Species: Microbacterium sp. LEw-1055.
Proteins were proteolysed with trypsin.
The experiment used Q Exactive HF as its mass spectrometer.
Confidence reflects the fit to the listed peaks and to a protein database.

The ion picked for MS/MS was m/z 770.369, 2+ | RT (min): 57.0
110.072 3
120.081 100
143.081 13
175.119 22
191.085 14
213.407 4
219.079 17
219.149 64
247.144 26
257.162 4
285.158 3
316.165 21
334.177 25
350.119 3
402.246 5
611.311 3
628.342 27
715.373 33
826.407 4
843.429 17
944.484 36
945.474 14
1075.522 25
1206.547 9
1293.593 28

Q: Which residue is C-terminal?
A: Arginine, symbol R.

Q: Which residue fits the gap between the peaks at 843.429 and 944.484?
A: Peak-to-peak difference 101.055; matches threonine (T), residue mass 101.048.

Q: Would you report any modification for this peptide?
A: No, none to report.

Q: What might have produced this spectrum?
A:
#1 FVSMMTQSPEQVR (prob. 99%)

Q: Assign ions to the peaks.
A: 175.12 [y1 +R], 402.25 [y3 +QV], 628.34 [y5 +PE], 715.37 [y6 +S], 843.43 [y7 +Q], 944.48 [y8 +T], 1075.52 [y9 +M], 1293.59 [y11 +SM], 247.14 [b2 +FV], 334.18 [b3 +S], 257.16 [y2-NH3], 611.31 [y5-NH3], 826.41 [y7-NH3], 316.17 [b3-H2O], 219.15 [a2], 191.09 [int SM-CO], 219.08 [int SM], 350.12 [int SMM], 120.08 [imm F]

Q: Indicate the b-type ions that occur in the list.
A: b2 and b3.

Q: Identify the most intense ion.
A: m/z 120.081 corresponds to imm F, i.e. the immonium ion of phenylalanine.

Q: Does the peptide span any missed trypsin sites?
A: No site was missed.

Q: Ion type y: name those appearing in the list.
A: y1, y3, y5, y6, y7, y8, y9 and y11.